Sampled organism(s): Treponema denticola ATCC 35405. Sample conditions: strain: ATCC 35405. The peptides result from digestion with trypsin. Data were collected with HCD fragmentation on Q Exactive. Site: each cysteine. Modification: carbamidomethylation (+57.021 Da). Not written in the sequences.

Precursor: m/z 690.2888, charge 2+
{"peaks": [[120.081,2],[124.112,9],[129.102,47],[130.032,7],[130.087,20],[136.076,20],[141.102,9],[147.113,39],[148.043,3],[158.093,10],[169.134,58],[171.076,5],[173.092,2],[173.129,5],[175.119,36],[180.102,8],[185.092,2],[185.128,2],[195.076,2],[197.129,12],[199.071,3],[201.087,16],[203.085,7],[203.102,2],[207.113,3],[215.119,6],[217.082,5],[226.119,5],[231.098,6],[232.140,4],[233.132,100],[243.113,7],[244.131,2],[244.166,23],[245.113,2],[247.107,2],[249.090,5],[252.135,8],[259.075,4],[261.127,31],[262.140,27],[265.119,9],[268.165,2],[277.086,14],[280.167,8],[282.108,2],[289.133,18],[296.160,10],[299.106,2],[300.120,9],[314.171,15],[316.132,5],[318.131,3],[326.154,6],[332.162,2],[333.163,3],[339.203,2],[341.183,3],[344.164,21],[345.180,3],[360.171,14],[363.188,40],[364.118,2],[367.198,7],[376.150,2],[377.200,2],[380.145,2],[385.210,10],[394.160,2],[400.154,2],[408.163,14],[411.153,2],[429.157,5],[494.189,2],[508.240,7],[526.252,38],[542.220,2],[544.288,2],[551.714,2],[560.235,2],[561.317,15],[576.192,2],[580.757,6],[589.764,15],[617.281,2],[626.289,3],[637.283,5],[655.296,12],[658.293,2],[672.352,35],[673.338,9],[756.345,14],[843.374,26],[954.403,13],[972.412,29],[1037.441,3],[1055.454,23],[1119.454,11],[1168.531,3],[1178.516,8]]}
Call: M[+15.9949]LM[+15.9949]ESTEYTDK (99%)
Mods: oxidation on M1 and oxidation on M3 | Formula: C56H90N12O24S2 | Monoisotopic mass: 1378.5632 Da | Cleavages seen: 9 of 10 | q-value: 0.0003 | From protein: 8-amino-7-oxononanoate synthase (TDE_2194, Q73KM3) | Location: 289-299 | Species: Treponema denticola | Measured neutral mass: 1378.563 Da | Residues whose order the peaks leave open: M1-L2
Fragment assignments:
233.13 → a2
129.10 → y1-18
363.19 → y3
147.11 → y1
526.25 → y4
261.13 → b2
972.41 → y8
262.14 → y2
843.37 → y7
1055.45 → y9-64
344.16 → b3-64
130.09 → y1-17
136.08 → immonium Y
408.16 → b3
756.35 → y6
277.09 → internal M[+15.9949]E
954.40 → y8-18
655.30 → y5
197.13 → b2-64
1119.45 → y9
265.12 → internal YT
300.12 → internal EST-18
508.24 → y4-18
231.10 → internal TE
249.09 → internal M[+15.9949]E-28
217.08 → internal ES
637.28 → y5-18
259.08 → internal M[+15.9949]E-18
345.18 → y3-18
318.13 → internal EST
199.07 → internal ES-18
560.24 → y9^2
394.16 → internal TEY
376.15 → internal TEY-18
245.11 → y2-17
244.13 → y2-18
658.29 → precursor-64^2
247.11 → internal YT-18
380.15 → internal YTD
551.71 → y9-17^2
364.12 → internal M[+15.9949]ES
203.10 → internal TE-28